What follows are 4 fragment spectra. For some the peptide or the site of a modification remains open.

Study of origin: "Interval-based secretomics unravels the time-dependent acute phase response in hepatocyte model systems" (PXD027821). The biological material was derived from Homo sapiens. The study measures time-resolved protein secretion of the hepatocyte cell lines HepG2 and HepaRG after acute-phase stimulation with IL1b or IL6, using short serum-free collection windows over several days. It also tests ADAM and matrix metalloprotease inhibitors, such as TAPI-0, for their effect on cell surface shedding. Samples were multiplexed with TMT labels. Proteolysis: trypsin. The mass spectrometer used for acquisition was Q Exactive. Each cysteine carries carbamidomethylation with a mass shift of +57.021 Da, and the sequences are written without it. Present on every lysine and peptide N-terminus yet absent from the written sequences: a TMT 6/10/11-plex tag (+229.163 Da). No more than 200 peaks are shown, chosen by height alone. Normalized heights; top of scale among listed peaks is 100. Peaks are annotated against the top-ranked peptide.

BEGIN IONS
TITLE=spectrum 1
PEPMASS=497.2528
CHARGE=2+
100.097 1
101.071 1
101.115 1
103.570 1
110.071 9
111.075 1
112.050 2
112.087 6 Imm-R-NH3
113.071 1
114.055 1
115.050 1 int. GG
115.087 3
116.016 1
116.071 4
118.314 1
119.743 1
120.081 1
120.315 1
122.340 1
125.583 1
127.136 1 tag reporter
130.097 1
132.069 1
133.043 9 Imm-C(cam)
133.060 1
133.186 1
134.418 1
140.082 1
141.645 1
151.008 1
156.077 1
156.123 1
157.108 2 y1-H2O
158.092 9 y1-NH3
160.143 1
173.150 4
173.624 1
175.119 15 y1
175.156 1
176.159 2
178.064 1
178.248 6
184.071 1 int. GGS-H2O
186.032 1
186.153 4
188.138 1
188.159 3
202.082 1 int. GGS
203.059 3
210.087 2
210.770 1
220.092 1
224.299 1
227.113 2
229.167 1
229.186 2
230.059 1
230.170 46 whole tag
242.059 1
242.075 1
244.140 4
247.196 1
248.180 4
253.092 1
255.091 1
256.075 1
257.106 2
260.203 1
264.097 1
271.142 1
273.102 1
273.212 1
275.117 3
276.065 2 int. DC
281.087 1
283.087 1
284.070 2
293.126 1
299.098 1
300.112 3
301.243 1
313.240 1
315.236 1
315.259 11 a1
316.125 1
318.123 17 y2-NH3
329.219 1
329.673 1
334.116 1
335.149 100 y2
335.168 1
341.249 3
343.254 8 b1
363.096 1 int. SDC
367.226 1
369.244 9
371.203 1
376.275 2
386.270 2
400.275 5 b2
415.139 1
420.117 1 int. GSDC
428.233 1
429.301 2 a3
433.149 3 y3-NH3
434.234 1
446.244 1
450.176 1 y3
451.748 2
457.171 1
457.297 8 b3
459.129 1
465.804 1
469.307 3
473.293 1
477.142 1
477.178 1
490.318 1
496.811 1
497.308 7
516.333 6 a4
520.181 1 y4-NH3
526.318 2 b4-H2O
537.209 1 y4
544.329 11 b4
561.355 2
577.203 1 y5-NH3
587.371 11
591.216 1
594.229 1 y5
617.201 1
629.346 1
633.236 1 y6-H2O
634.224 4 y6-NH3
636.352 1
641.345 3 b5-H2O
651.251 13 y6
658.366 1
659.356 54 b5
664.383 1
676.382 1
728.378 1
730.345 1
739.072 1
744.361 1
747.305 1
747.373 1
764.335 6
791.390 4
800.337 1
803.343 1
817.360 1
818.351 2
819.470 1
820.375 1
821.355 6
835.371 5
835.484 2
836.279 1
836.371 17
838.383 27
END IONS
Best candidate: LGGSDCR, probability 0.99

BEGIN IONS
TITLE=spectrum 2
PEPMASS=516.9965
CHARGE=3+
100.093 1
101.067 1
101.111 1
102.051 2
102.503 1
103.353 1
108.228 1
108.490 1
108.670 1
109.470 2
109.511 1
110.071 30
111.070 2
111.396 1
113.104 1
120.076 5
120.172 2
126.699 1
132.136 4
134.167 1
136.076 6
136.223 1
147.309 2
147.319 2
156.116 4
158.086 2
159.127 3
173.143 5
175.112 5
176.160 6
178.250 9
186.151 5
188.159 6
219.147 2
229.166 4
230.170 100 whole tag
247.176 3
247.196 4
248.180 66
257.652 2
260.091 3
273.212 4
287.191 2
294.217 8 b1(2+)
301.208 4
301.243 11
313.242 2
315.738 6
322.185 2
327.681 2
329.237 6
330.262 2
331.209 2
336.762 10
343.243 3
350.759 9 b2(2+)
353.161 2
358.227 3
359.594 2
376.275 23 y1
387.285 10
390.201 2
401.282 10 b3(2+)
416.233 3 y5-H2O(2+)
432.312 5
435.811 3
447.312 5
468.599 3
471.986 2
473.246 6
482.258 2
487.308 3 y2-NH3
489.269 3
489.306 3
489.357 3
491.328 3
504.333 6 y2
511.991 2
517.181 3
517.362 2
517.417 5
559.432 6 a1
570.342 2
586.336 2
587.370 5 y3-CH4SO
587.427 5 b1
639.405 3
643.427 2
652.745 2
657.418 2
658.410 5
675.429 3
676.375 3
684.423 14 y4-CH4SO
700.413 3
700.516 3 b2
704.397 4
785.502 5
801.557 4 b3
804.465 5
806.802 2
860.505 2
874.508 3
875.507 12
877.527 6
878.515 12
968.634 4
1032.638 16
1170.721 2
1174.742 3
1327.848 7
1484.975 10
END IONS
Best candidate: KLTPM(+15.99)QK, probability 0.80 or other, probability 0.20

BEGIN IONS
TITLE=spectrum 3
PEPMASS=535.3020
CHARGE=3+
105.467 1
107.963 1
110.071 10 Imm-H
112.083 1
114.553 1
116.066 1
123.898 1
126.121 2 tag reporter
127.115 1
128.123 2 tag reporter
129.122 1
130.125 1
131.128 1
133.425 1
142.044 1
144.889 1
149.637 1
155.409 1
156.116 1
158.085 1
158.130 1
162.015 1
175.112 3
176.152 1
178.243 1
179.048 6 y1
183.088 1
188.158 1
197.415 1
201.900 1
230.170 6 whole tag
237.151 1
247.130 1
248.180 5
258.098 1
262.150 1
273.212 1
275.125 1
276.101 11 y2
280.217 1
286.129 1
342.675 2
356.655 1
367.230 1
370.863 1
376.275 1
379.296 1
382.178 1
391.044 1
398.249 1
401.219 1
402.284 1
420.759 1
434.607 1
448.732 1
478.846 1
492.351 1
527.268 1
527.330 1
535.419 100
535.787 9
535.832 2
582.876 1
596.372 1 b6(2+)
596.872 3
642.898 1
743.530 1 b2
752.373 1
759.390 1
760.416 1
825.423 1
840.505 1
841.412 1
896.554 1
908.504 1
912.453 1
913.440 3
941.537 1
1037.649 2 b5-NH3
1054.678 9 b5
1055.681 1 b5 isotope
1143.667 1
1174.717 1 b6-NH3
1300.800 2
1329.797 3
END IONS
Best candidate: KRVPDHHPC, probability 0.95

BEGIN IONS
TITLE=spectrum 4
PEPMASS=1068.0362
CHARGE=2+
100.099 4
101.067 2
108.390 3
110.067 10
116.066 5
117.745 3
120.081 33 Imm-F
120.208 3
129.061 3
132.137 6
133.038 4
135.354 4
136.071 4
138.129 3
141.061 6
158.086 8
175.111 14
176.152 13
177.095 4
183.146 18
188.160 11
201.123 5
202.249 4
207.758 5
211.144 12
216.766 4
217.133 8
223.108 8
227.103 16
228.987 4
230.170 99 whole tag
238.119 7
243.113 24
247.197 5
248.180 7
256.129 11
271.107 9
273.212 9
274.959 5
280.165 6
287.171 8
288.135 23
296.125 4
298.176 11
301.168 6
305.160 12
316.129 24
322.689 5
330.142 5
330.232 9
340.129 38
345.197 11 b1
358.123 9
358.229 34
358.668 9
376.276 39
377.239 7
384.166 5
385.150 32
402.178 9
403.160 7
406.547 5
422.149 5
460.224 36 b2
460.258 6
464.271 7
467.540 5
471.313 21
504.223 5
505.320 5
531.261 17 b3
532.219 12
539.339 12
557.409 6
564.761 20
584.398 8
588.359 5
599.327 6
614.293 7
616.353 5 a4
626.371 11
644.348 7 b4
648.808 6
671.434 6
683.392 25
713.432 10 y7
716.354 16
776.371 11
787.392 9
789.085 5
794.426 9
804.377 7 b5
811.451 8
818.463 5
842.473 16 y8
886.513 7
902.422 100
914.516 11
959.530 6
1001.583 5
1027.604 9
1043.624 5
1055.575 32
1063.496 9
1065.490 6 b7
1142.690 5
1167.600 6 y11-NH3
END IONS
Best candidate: DDALCFNIDEAPGTVLR, probability 0.90